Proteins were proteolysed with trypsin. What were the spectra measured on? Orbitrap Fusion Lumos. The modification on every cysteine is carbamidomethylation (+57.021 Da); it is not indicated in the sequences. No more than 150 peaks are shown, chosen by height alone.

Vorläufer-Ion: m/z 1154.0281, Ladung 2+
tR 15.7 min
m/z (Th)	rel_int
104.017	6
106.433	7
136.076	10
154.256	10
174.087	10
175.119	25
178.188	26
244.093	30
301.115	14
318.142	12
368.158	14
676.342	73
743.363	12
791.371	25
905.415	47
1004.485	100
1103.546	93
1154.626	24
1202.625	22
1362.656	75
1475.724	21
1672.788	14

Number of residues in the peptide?
20 residues.

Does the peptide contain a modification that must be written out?
The answer is yes: oxidation on M8.

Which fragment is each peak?
175.119: y1 +R, 676.342: y5, 791.371: y6 +D, 905.415: y7 +N, 1004.485: y8 +V, 1103.546: y9 +V, 1202.625: y10 +V, 1362.656: y11 +C, 1475.724: y12 +L, 244.093: b2 +DQ, 301.115: b3 +G

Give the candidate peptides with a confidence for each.
1. DQGQAANM(ox)LCVVVNDMEQLR (very strong, 99%)

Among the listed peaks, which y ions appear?
y1, y5, y6, y7, y8, y9, y10, y11 and y12.